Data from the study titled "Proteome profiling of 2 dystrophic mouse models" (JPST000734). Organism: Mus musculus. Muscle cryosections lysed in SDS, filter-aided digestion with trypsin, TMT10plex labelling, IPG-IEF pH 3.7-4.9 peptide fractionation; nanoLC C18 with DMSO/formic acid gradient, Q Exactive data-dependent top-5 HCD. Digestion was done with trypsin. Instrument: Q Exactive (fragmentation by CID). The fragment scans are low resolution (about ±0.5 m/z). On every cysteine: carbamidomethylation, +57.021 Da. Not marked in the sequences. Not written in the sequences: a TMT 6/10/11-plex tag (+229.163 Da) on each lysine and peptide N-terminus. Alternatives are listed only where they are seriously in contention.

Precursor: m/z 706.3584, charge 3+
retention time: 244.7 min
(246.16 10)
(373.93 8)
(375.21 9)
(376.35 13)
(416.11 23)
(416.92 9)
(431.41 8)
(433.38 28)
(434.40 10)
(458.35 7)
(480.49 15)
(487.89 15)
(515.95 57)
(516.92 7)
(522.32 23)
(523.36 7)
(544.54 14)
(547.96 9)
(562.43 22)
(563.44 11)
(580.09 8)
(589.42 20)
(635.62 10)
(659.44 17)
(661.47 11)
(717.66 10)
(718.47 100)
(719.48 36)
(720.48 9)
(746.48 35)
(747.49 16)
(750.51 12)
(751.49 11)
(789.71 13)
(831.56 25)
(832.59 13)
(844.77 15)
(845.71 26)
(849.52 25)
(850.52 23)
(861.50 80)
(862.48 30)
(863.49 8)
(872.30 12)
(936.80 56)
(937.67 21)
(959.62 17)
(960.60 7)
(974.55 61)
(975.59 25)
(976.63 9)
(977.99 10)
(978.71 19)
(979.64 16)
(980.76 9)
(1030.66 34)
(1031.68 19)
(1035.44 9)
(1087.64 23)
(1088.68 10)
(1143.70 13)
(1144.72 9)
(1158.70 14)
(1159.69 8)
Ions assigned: none
Call: unidentified